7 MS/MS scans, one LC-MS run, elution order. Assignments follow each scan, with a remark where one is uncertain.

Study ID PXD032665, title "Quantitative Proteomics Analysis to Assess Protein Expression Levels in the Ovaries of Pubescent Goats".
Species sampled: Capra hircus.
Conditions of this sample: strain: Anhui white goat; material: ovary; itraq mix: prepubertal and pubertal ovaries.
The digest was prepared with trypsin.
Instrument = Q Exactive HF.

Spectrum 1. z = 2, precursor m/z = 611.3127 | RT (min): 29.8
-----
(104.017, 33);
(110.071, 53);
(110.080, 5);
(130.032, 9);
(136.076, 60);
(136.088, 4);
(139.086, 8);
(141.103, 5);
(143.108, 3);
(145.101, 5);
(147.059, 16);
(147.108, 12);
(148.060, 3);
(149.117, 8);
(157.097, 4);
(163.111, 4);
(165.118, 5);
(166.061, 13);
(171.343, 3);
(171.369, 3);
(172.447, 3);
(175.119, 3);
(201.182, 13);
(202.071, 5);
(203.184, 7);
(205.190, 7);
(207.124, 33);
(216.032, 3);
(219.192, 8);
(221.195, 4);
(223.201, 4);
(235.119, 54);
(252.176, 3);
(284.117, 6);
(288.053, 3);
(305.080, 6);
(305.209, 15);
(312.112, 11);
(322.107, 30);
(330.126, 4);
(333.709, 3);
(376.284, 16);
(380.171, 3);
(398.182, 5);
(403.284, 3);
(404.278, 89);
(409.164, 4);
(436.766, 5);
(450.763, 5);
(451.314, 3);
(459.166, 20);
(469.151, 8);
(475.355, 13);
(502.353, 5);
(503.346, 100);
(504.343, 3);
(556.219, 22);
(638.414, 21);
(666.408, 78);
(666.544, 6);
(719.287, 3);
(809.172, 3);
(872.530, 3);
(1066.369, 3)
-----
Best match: (itraq8)-VVYPHC(pam)E, probability 0.90
Assignments:
- H immonium, 110.071
- Y immonium, 136.076
- y1, 148.060
- internal-PH-CO, 207.124
- internal-PH, 235.119
- internal-HC(pam)-CO, 284.117
- internal-HC(pam), 312.112
- y2, 322.107
- a1, 376.284
- internal-YPH, 398.182
- b1, 404.278
- internal-PHC(pam), 409.164
- b5 2+, 450.763
- y3, 459.166
- a2, 475.355
- b2, 503.346
- y4, 556.219
- a3, 638.414
- b3, 666.408
- y5, 719.287

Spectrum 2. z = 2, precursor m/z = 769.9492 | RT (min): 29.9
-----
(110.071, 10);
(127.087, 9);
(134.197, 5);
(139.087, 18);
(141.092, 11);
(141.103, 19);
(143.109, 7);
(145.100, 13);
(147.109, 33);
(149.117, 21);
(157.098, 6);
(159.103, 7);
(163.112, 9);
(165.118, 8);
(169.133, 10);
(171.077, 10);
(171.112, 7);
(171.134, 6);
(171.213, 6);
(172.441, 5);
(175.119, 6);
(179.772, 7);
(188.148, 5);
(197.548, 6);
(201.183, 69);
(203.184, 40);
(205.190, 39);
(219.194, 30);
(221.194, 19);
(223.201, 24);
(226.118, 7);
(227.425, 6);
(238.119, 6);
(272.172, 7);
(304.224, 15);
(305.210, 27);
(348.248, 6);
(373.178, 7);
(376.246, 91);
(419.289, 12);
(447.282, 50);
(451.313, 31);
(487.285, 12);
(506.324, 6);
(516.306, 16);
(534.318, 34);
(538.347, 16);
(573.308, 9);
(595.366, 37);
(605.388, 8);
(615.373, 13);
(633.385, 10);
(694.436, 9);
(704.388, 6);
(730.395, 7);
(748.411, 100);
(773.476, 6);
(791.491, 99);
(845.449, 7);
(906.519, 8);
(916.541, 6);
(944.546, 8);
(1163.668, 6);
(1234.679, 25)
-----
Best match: (itraq8)-AASVDPVGSK(itraq8), probability 0.99
Assignments:
- internal-VG, 157.098
- whole tag, 305.210
- a1, 348.248
- b1, 376.246
- a2, 419.289
- b2, 447.282
- y1, 451.313
- a3, 506.324
- b3-H2O, 516.306
- b3, 534.318
- y2, 538.347
- y3, 595.366
- a4, 605.388
- b4-H2O, 615.373
- b4, 633.385
- y4, 694.436
- b5-H2O, 730.395
- b5, 748.411
- y5-H2O, 773.476
- y5, 791.491
- y6, 906.519
- a7, 916.541
- b7, 944.546
- y9, 1163.668

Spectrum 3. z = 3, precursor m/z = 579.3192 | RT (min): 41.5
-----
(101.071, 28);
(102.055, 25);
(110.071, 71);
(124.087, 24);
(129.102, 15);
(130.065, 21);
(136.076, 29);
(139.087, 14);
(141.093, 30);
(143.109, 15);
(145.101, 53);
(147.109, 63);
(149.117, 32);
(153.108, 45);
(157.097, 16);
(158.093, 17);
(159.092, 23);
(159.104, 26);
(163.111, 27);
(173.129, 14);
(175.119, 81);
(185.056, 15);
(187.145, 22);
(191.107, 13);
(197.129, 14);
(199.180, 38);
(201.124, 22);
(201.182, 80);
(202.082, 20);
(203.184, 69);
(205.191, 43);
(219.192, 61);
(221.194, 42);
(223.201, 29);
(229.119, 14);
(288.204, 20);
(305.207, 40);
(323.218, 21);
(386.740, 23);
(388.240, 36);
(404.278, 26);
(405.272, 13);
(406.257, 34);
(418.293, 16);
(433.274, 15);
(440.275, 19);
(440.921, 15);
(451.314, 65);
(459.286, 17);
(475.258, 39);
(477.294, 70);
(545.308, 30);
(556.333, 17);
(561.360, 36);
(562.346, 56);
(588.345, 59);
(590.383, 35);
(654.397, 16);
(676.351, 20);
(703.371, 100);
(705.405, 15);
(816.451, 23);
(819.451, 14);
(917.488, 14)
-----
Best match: (itraq8)-TALN(deam)NTLDLSNVR, probability 0.95
Assignments:
- y1-NH3, 158.093
- y1, 175.119
- b1, 406.257
- b2-H2O, 459.286
- y4, 475.258
- b2, 477.294
- y5, 588.345
- b3, 590.383
- y6, 703.371
- b4, 705.405
- y7, 816.451
- b5, 819.451
- y8, 917.488

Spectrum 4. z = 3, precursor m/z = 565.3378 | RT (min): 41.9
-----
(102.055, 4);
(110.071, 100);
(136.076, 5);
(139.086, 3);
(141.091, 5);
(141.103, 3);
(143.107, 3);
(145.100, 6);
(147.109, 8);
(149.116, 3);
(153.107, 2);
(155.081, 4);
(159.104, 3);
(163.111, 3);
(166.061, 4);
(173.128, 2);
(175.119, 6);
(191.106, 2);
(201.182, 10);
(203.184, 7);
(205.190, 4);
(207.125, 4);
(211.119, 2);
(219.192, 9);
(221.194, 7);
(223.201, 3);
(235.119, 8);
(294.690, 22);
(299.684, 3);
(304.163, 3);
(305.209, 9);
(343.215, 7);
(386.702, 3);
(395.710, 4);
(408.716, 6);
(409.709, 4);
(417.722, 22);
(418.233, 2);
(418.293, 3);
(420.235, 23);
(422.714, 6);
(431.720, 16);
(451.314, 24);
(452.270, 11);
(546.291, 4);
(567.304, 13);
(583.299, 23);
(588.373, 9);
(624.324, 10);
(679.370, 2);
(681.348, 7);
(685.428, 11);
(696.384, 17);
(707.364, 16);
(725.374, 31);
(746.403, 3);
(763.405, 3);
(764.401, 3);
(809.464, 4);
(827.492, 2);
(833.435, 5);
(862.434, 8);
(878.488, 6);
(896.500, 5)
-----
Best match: (itraq8)-N(deam)YLLSLPHK(itraq8), probability 0.99
Assignments:
- H immonium, 110.071
- Y immonium, 136.076
- internal-PH, 235.119
- y2 2+, 294.690
- whole tag, 305.209
- y3 2+, 343.215
- b1, 420.235
- y1, 451.314
- b2, 583.299
- y2, 588.373
- y3, 685.428
- b3, 696.384
- b4, 809.464
- b5-H2O, 878.488
- b5, 896.500

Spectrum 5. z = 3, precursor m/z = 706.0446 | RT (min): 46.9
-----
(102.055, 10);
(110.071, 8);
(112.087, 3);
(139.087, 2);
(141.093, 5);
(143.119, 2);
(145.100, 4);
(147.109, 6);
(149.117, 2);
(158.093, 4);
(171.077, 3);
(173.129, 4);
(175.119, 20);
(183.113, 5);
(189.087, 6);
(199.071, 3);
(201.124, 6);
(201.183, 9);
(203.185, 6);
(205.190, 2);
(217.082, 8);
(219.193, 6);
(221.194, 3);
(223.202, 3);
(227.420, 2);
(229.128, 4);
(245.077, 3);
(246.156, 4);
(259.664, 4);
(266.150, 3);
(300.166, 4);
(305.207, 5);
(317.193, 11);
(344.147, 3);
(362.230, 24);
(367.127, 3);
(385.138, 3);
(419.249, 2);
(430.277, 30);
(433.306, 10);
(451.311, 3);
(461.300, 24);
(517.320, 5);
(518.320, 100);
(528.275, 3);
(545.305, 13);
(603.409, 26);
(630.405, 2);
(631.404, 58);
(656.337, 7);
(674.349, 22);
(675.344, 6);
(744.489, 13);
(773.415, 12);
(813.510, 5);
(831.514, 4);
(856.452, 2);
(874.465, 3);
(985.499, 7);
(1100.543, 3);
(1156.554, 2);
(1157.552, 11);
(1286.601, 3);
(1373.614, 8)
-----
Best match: (itraq8)-GVGIISEGNE(-h2o)TVEDIAAR, probability 0.40 or (itraq8)-GVGIISEGNET(-h2o)VEDIAAR, probability 0.25 or (itraq8)-GVGIISE(-h2o)GNETVEDIAAR, probability 0.15 or (itraq8)-GVGIIS(-h2o)EGNETVEDIAAR, probability 0.05
Positional isomers that this scan does not fully resolve.
Assignments (first sequence):
- E immonium, 102.055
- R-NH3 immonium, 112.087
- y1-NH3, 158.093
- internal-IS-CO, 173.129
- y1, 175.119
- internal-IS-H2O, 183.113
- internal-SE-CO, 189.087
- internal-SE-H2O, 199.071
- internal-IS, 201.124
- internal-SE, 217.082
- y2-NH3, 229.128
- internal-ED, 245.077
- y2, 246.156
- y3-NH3, 300.166
- y3, 317.193
- internal-VED, 344.147
- b1, 362.230
- y4, 430.277
- a2, 433.306
- b2, 461.300
- b3, 518.320
- y5-NH3, 528.275
- y5, 545.305
- a4, 603.409
- b4, 631.404
- y6-H2O, 656.337
- y6, 674.349
- b5, 744.489
- y7, 773.415
- b6-H2O, 813.510
- b6, 831.514
- y8-H2O, 856.452
- y8, 874.465
- y9, 985.499
- y11, 1156.554

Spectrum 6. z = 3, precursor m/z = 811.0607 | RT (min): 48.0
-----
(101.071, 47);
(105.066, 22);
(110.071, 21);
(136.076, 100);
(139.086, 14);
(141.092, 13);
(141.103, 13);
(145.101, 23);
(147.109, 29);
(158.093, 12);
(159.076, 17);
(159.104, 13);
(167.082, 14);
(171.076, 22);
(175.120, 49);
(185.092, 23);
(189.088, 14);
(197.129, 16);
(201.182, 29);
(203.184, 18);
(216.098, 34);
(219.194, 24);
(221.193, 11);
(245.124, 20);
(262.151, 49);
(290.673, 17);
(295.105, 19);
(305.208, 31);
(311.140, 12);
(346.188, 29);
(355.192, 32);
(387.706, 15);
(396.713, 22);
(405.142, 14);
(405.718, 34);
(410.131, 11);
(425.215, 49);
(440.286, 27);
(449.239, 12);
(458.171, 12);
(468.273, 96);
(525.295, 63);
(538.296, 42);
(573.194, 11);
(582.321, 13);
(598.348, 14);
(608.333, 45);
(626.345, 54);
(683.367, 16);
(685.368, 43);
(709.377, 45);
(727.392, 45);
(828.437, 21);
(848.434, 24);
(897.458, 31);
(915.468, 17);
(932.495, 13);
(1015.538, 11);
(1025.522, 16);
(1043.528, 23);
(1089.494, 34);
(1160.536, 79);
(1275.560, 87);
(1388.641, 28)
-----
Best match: (itraq8)-YGTTTSQLDADGS(-h2o)YFLYSR, probability 0.50 or (itraq8)-YGTTTSQLDAD(-h2o)GSYFLYSR, probability 0.40
Positional isomers that this scan does not fully resolve.
Assignments (first sequence):
- Q immonium, 101.071
- Y immonium, 136.076
- y1-NH3, 158.093
- internal-GT, 159.076
- internal-TS-H2O, 171.076
- y1, 175.120
- internal-TS, 189.088
- internal-SQ, 216.098
- y2-NH3, 245.124
- y2, 262.151
- internal-YF, 311.140
- internal-DGS(-h2o)Y, 405.142
- y3, 425.215
- a1, 440.286
- b1, 468.273
- b2, 525.295
- y4, 538.296
- a3, 598.348
- b3-H2O, 608.333
- b3, 626.345
- y5, 685.368
- b4-H2O, 709.377
- b4, 727.392
- b5, 828.437
- y6, 848.434
- b6-H2O, 897.458
- b6, 915.468
- a7, 1015.538
- b7-H2O, 1025.522
- b7, 1043.528
- y9, 1089.494
- y10, 1160.536
- y11, 1275.560
- y12, 1388.641

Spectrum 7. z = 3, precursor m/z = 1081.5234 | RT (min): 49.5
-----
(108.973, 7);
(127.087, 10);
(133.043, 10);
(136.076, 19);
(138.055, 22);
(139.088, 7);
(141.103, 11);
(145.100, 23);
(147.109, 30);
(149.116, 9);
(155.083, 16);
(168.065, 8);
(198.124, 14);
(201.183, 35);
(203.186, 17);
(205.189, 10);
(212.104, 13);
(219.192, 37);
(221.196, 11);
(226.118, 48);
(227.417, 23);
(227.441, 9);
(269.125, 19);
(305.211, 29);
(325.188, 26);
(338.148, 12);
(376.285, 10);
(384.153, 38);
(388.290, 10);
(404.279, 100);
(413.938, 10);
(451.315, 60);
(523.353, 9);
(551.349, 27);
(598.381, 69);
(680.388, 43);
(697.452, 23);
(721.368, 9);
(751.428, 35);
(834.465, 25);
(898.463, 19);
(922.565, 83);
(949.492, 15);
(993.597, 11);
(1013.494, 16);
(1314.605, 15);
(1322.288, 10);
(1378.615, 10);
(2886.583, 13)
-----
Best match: (itraq8)-VFEAM(ox)N(deam)SYDLGC(cam)GPGGGDTAPQVFK(itraq8), probability 0.90
Assignments:
- internal-GP-CO, 127.087
- C(cam) immonium, 133.043
- Y immonium, 136.076
- internal-GP, 155.083
- internal-PQ-CO, 198.124
- internal-GPG, 212.104
- internal-PQ, 226.118
- internal-GPGG, 269.125
- whole tag, 305.211
- internal-PQV, 325.188
- a1, 376.285
- internal-PGGGD, 384.153
- b1, 404.279
- y1, 451.315
- a2, 523.353
- b2, 551.349
- y2, 598.381
- b3, 680.388
- y3, 697.452
- b4, 751.428
- b5-CH4SO, 834.465
- b5, 898.463
- y5, 922.565
- b6-CH4SO, 949.492
- y6, 993.597
- b6, 1013.494
- b9-CH4SO, 1314.605
- b9, 1378.615